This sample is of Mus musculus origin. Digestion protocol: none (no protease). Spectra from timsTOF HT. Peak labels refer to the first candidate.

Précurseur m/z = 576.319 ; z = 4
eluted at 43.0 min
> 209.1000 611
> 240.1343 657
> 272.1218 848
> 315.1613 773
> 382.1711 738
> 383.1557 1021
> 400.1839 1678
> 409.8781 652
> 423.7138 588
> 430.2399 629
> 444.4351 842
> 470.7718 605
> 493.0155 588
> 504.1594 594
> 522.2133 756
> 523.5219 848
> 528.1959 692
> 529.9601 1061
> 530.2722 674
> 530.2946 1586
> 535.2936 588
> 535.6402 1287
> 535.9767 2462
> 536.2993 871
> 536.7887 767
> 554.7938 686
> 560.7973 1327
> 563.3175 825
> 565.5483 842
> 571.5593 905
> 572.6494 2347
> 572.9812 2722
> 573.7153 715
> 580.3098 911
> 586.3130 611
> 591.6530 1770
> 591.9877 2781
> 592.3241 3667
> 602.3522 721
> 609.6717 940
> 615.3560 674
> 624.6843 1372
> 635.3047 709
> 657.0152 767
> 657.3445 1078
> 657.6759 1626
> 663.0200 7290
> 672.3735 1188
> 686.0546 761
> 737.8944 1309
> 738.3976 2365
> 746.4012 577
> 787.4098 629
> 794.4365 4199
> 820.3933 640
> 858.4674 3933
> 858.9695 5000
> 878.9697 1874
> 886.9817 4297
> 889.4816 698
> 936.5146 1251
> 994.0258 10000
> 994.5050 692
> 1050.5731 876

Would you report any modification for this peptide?
None to report.

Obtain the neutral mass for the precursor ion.
Taking the proton mass 1.00728 off the m/z and then multiplying by 4 gives 2301.247 Da.

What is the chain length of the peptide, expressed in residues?
Residue count: 22.

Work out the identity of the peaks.
315.1613 = b3 +AKD; 580.3098 = b11^2; 672.3735 = b13^2 +AL; 737.8944 = b14^2 +M; 794.4365 = b15^2 +L; 529.9601 = b15^3; 858.4674 = b16^2 +Q; 572.6494 = b16^3; 886.9817 = b17^2 +G; 591.6530 = b17^3; 936.5146 = b18^2 +V; 624.6843 = b18^3; 994.0258 = b19^2 +D; 663.0200 = b19^3; 1050.5731 = b20^2 +L; 738.3976 = b21^3 +L; 272.1218 = GVD internal; 400.1839 = QGVD internal; 530.2946 = b15^3 M+1; 572.9812 = b16^3 M+1; 591.9877 = b17^3 M+1; 592.3241 = b17^3 M+2; 858.9695 = b16^2 M+1

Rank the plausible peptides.
AKDVKFGADARALMLQGVDLLA
Assignment confidence: very strong

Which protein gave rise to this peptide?
60 kDa heat shock protein, mitochondrial (Hspd1, P63038), residues 27 to 48.

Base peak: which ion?
Ion: b19^2. m/z: 994.0258. Corresponds to the first 19 residues (AKDVKFGADARALMLQGVD), charge 2+.